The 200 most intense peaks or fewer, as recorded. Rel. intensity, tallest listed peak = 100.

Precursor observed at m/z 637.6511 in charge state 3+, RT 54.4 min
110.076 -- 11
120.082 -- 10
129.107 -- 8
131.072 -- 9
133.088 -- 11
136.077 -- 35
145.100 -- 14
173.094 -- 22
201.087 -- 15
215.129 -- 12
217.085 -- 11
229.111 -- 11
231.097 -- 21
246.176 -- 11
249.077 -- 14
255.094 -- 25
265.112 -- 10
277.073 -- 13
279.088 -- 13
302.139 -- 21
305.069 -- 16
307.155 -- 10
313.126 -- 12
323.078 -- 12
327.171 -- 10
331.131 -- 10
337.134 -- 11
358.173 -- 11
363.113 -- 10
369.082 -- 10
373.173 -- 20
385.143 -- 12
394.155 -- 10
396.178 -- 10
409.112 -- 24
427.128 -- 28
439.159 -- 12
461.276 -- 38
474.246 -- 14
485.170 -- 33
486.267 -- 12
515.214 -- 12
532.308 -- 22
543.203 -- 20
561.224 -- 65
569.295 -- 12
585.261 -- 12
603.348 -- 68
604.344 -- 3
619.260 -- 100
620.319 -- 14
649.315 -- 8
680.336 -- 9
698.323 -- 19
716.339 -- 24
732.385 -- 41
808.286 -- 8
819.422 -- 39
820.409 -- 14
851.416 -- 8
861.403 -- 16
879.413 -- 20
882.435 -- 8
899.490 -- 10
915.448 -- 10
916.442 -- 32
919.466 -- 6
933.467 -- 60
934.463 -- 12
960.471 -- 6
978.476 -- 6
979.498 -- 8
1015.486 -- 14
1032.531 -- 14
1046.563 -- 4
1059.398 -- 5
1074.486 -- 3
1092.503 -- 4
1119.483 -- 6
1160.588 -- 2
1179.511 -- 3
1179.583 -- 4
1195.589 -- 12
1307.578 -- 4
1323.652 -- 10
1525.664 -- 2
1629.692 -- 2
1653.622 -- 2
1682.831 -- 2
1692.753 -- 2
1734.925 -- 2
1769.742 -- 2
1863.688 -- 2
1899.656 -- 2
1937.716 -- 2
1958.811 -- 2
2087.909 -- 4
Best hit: TAEALTEYVNSEAATNVK (99%)
Molecular formula: C81H131N21O32
Intensity explained: 45%
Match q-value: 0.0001
Peak assignments: 246.176 (y2), 461.276 (y4), 532.308 (y5), 603.348 (y6), 732.385 (y7), 819.422 (y8), 933.467 (y9), 1032.531 (y10), 1195.589 (y11), 173.094 (b2), 302.139 (b3), 373.173 (b4), 716.339 (b7), 879.413 (b8), 978.476 (b9), 1092.503 (b10), 915.448 (y9-H2O), 916.442 (y9-NH3), 1015.486 (y10-NH3), 569.295 (b6-H2O), 698.323 (b7-H2O), 861.403 (b8-H2O), 960.471 (b9-H2O), 145.100 (a2), 851.416 (a8), 201.087 (internal AE), 231.097 (internal TE), 358.173 (internal AATN), 136.077 (immonium Y), 934.463 (y9 isotope)

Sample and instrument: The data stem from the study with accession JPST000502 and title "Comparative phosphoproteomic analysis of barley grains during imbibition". Recorded for this sample: organism: Hordeum vulgare; strain: Golden Promise; material: embryo; extract: phosphopeptide enrichment (HAMMOC, titania). Proteins were digested with trypsin. Instrument for these spectra: TripleTOF 5600.